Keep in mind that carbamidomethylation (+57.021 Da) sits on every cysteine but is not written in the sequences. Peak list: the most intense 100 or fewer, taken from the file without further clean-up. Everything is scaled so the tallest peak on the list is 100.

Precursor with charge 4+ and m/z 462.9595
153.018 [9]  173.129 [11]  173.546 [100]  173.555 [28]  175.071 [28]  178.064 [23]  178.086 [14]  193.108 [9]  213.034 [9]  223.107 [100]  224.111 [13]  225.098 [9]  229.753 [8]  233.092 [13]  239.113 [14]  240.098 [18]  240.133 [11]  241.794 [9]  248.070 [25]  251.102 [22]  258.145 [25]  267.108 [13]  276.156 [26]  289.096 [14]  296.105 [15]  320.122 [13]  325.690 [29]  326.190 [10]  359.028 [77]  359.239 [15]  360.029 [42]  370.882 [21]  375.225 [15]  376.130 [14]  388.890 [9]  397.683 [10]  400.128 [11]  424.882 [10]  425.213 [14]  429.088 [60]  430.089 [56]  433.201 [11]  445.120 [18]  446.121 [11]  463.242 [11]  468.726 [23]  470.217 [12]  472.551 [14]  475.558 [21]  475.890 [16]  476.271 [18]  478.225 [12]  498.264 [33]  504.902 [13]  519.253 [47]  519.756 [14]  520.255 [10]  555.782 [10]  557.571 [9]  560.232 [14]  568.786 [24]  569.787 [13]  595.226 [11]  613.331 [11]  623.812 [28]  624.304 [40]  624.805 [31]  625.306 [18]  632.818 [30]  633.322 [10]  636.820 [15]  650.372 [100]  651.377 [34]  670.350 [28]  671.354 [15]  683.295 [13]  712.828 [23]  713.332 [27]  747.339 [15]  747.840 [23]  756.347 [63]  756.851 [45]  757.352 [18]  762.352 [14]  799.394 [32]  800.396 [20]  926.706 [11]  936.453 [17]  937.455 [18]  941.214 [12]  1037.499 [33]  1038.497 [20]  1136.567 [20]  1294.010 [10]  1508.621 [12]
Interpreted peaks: 175.071 is b2 | 258.145 is y2-H2O | 276.156 is y2 | 320.122 is b3-H2O | 375.225 is y3 | 376.130 is SCQ internal | 468.726 is y8 2+ | 475.558 is y12 3+ | 475.890 is y12 3+ isotope | 476.271 is y4 | 519.253 is y9 2+ | 519.756 is y9 2+ isotope | 520.255 is y9 2+ 2nd isotope | 568.786 is y10 2+ | 613.331 is y5 | 623.812 is y11-H2O 2+ | 624.304 is y11-NH3 2+ | 624.805 is y11-NH3 2+ isotope | 625.306 is y11-NH3 2+ 2nd isotope | 632.818 is y11 2+ | 633.322 is y11 2+ isotope | 670.350 is y6 | 671.354 is y6 isotope | 712.828 is y12 2+ | 713.332 is y12 2+ isotope | 747.339 is y13-H2O 2+ | 747.840 is y13-NH3 2+ | 756.347 is y13 2+ | 756.851 is y13 2+ isotope | 757.352 is y13 2+ 2nd isotope | 799.394 is y7 | 800.396 is y7 isotope | 936.453 is y8 | 937.455 is y8 isotope | 1037.499 is y9 | 1038.497 is y9 isotope | 1136.567 is y10
First choice: SSYSCQVTHEGHTVEK
Confidence: confident, 99%
Mods: only the fixed ones
Error: -1.0 ppm
Cleavages seen: 13 of 15
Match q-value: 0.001
Neutral mass: 1847.809 Da
Peptide ends: one end was not made by the enzyme

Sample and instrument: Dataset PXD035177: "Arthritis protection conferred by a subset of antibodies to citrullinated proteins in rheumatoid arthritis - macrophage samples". The sample derives from Mus musculus. The sample: material: macrophage protein extract; treatment: LPS stimulation overnight; dose: 500 ng/ml LPS; extract: immunoprecipitation with biotinylated monoclonal antibody. Cleaved with trypsin. Peptides were fragmented with HCD and the spectra were recorded on Orbitrap Fusion Lumos.